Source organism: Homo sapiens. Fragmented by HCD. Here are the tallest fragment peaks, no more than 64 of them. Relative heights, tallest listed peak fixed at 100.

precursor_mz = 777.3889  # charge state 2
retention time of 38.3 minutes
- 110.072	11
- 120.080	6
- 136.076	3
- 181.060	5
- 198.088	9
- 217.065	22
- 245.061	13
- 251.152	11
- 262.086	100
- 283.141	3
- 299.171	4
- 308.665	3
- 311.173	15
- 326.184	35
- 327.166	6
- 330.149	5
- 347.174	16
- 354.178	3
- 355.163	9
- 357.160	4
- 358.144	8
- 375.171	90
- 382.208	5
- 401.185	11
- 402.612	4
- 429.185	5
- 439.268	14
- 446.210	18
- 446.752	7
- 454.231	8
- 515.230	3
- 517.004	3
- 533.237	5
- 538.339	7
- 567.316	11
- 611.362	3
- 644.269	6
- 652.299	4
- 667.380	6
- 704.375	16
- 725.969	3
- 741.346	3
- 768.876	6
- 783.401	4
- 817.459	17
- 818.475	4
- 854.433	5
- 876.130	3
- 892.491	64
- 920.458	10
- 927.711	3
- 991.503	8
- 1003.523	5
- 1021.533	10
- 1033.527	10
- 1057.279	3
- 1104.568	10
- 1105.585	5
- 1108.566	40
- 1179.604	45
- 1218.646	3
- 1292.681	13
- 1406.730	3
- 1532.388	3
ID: M[+15.9949]NLASEPQEVLHIG
Confidence: 99%
Competing matches: none in contention
Modifications: oxidation on M1
Formula: C66H108N18O23S
Monoisotopic mass: 1552.7555 Da
Precursor mass error: +5.0 ppm
Backbone bonds with an ion: 10 of 13
Protein's organism: Homo sapiens
Residues whose order the peaks leave open: P7-Q8, H12-G14
Ion assignments: 110.072 imm H, 198.088 b2-CH4SO, 245.061 b2-NH3, 251.152 internal-LH, 262.086 b2, 299.171 internal-NLA, 311.173 b3-CH4SO, 326.184 y3, 347.174 a3, 355.163 internal-EPQ, 357.160 b3-H2O, 358.144 b3-NH3, 375.171 b3, 382.208 b4-CH4SO, 429.185 b4-NH3, 439.268 y4, 446.210 b4, 446.752 y8++, 454.231 internal-PQEV, 515.230 b5-H2O, 533.237 b5, 538.339 y5, 567.316 internal-PQEVL, 644.269 b6-H2O, 667.380 y6, 704.375 internal-PQEVLH, 768.876 precursor-NH3++, 892.491 y8, 1003.523 y9-H2O, 1021.533 y9, 1108.566 y10, 1179.604 y11, 1292.681 y12, 1406.730 y13